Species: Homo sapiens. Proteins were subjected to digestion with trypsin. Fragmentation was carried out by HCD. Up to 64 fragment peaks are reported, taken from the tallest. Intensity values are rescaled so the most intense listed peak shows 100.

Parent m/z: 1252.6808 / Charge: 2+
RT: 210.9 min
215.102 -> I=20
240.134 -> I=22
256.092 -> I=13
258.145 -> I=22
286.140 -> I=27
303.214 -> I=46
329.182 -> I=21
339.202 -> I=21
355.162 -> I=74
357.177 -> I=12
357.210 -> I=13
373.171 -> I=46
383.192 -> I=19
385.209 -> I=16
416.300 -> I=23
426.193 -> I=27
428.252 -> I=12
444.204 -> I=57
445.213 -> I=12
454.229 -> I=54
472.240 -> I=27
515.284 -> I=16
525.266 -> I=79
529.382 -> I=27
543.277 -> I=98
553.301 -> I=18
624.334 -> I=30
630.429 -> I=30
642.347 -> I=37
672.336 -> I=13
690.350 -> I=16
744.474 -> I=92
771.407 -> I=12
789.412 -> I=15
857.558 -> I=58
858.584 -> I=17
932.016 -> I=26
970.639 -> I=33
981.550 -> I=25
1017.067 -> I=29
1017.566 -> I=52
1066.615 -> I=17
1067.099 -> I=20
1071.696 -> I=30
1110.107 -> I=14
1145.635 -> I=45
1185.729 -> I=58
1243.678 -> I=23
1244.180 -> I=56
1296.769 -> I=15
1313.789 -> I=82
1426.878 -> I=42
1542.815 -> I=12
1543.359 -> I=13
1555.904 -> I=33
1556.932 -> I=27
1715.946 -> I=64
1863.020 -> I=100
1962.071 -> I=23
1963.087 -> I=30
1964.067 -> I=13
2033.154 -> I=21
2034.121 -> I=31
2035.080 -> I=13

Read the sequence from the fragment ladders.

The precursor ion (m/z 1252.6808, charge 2+) has a neutral mass of 2503.347 Da.

y ladder, read from the C-terminal end, beginning with water plus a proton (19.018):
y2 303.214: +284.196 = a gap consistent with K + R
y3 416.300: +113.086 = L/I
y4 529.382: +113.082 = L/I
y5 630.429: +101.047 = T
y6 744.474: +114.045 = N
y7 857.558: +113.084 = L/I
y8 970.639: +113.081 = L/I
y9 1071.696: +101.057 = T
y10 1185.729: +114.033 = N
y11 1313.789: +128.060 = Q
y12 1426.878: +113.089 = L/I
y13 1555.904: +129.026 = E
y14 1715.946: +160.042 = C(+57.02)
y15 1863.020: +147.074 = F
y16 1962.071: +99.051 = V
Last y ion to MH+: 542.28 = a gap (residues unknown)

Reading from the N-terminal end, the b series starts at a proton (1.007):
b2 215.102: +214.095 = a gap consistent with D + V
b3 286.140: +71.038 = A
b4 373.171: +87.031 = S
b5 472.240: +99.069 = V
b6 543.277: +71.037 = A
b7 642.347: +99.070 = V
b8 789.412: +147.065 = F

That gives <214.095>ASVAVFC(cam)ELQNTLLNTLL<284.196>; these steps do not settle the rest. Any L could be I.

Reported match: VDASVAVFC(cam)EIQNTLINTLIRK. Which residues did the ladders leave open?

214.095 = VD (calculated 214.095)
284.196 = RK (calculated 284.196)
The whole peptide comes to 2503.347 Da, against 2503.347 measured.

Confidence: 98%
Fragment ions: y2 at 303.214, y3 at 416.300, y4 at 529.382, y5 at 630.429, y6 at 744.474, y7 at 857.558, y8 at 970.639, y9 at 1071.696, y10 at 1185.729, y11 at 1313.789, y12 at 1426.878, y13 at 1555.904, y14 at 1715.946, y15 at 1863.020, y15^2 at 932.016, y16 at 1962.071, y16^2 at 981.550, y17^2 at 1017.067, y19^2 at 1110.107, y20^2 at 1145.635, b2 at 215.102, b3 at 286.140, b4 at 373.171, b5 at 472.240, b6 at 543.277, b7 at 642.347, b8 at 789.412, y11-NH3 at 1296.769, b4-H2O at 355.162, b5-H2O at 454.229, b6-H2O at 525.266, b7-H2O at 624.334, b8-H2O at 771.407, a3 at 258.145, a6 at 515.284, prec-H2O^2 at 1243.678, prec-NH3^2 at 1244.180, int(NTL) at 329.182, y17^2 M+1 at 1017.566, y16 M+1 at 1963.087